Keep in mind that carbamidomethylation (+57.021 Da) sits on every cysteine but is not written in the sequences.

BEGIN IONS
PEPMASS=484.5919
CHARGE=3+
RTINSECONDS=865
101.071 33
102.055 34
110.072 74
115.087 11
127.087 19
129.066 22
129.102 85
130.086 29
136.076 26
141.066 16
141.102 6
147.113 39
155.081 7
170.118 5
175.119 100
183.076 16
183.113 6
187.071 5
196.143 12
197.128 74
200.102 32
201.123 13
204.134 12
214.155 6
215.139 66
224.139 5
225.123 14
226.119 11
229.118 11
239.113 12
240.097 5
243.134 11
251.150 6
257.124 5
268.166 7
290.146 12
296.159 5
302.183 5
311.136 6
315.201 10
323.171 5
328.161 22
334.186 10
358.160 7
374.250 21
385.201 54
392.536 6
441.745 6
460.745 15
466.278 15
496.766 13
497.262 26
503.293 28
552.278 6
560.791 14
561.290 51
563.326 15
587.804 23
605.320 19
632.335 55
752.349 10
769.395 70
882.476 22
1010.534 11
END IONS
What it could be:
* ELAQQIHEEAKR - 99%
Modified residues: none
Elemental formula: C61H102N20O21
Matched intensity: 57%
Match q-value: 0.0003
Peak identities: y1 at 175.119 | Imm-H at 110.072 | y6 at 769.395 | a2 at 215.139 | y5 at 632.335 | y6++ at 385.201 | y9-NH3++ at 561.290 | a1 at 102.055 | Imm-Q at 101.071 | int AQ at 200.102 | y4 at 503.293 | y8-NH3++ at 497.262 | y7 at 882.476 | int AQQ at 328.161 | y3 at 374.250 | y10++ at 605.320 | b2-H2O at 225.123 | y9-H2O++ at 560.791 | y8-H2O++ at 496.766 | y8 at 1010.534 | b2 at 243.134 | int IH at 251.150 | b5-H2O at 552.278 | y7++ at 441.745 | b3-H2O at 296.159 | int QQ at 257.124

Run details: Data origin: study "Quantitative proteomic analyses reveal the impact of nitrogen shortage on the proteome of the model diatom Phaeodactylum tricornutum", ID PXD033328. This one is from Phaeodactylum tricornutum. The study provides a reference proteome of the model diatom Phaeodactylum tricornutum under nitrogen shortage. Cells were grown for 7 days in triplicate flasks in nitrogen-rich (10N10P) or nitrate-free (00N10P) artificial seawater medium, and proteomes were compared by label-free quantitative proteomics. Sample details: strain: Pt1 CCMP2561; material: cells; time: 7 days. Protein cleavage by trypsin. The measurements used Q Exactive HF as the mass spectrometer and HCD for fragmentation.